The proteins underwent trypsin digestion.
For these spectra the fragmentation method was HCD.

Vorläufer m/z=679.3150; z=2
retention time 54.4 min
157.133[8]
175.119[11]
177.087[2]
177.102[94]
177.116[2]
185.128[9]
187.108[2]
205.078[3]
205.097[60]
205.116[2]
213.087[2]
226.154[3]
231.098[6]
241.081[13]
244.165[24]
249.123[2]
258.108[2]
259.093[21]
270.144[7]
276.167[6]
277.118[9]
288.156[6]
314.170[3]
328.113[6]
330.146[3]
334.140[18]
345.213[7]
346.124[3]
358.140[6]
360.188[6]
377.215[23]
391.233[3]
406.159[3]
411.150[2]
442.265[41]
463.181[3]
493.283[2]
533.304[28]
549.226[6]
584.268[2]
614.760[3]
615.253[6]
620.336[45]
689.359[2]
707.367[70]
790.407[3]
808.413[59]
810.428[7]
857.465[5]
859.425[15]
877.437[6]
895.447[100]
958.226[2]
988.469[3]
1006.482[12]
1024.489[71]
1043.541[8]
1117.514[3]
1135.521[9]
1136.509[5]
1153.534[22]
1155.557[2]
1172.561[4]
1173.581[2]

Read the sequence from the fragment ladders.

The neutral mass of the precursor (m/z 679.3150, 2+) is 1356.615 Da.

From the C-terminus, the y series, with water plus one proton (19.018) as its origin:
y1 175.119: +156.101 = R
y2 276.167: +101.048 = T
y3 377.215: +101.048 = T
y(n) 533.304: +156.089 = maybe R, or G + V; order not shown
y(n) 620.336: +87.032 = S
y(n) 707.367: +87.031 = S
y(n) 808.413: +101.046 = T
y(n) 895.447: +87.034 = S
y(n) 1024.489: +129.042 = E
y(n) 1153.534: +129.045 = E
Interval from the last y ion to the full peptide (MH+): 204.09 = maybe F + G; order not shown

b series, read from the N-terminus, starting from a proton (1.007):
b2 205.097: +204.090 = maybe F + G; order not shown
b3 334.140: +129.043 = E
b4 463.181: +129.041 = E

So far the sequence reads [204.090 Da]EESTSS[156.089 Da]TTR, with masses in place of the unread parts.

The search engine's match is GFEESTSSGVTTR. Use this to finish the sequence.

204.090 Da is GF, whose residues add up to 204.090.
156.089 Da is GV, whose residues add up to 156.090.
The peptide's calculated mass is 1356.616 Da.

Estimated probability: 99%
Interpreted peaks:
175.12 → y1
276.17 → y2
377.22 → y3
533.30 → y5
620.34 → y6
707.37 → y7
808.41 → y8
895.45 → y9
1024.49 → y10
1153.53 → y11
205.10 → b2
334.14 → b3
463.18 → b4
360.19 → y3-NH3
689.36 → y7-H2O
790.41 → y8-H2O
877.44 → y9-H2O
1006.48 → y10-H2O
1135.52 → y11-H2O
1136.51 → y11-NH3
177.10 → a2
231.10 → internal EE-CO
241.08 → internal EE-H2O
249.12 → internal FE-CO
259.09 → internal EE
277.12 → internal FE
328.11 → internal EES-H2O
346.12 → internal EES
406.16 → internal FEE
Apparently also in the isolation window: IAEGESNTLPPTK (2+, m/z 678.85): b2 185.13, b3 314.17, y3 345.21, y4 442.27, y10 1043.54